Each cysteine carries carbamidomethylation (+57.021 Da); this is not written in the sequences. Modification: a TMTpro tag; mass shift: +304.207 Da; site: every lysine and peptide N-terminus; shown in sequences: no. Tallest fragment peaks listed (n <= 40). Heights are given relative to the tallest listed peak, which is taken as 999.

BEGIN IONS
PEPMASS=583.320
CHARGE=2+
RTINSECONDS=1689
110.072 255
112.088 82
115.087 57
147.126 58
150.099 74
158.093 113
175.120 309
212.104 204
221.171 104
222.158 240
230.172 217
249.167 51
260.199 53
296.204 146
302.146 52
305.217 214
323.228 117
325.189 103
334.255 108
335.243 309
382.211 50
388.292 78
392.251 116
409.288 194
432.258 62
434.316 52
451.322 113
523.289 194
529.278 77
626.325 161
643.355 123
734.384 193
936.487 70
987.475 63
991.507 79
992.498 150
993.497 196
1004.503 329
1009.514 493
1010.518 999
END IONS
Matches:
#1 SMPNLGSR, 0.95
Modifications: only the fixed ones
Chemical formula: C42[13C]7H85N13[15N]2O15S
Calculated mass: 1164.6246 Da
Cleavages seen: 4 of 7
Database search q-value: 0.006
Protein match: Adhesion G protein-coupled receptor L3 (Adgrl3, Q80TS3)
Organism: Mus musculus
Precursor neutral mass: 1164.625 Da
Order not shown by the fragments: P3-N4, L5-S7
Fragment matches:
175.120,y(1) +R
432.258,y(4) +LGS
643.355,y(6) +PN
392.251,b(1) +S
523.289,b(2) +M
734.384,b(4) +PN
158.093,y(1)-NH3
302.146,y(3)-NH3
529.278,y(5)-NH3
626.325,y(6)-NH3
325.189,int PNL
382.211,int PNLG
112.088,immonium R-NH3
305.217,intact tag

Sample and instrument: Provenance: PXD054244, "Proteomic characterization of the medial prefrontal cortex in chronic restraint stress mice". The material is from Mus musculus. Chronic restraint stress was used to model depression in mice, and proteins of the medial prefrontal cortex were compared between stressed and control mice by TMT-labelled quantitative proteomics. Differential proteins were analysed for functional enrichment, pointing to synaptic function, autophagy and Wnt2b/beta-catenin signalling. Conditions of this sample: material: medial prefrontal cortex. Protein cleavage by trypsin. For these measurements the instrument was Orbitrap Fusion Lumos.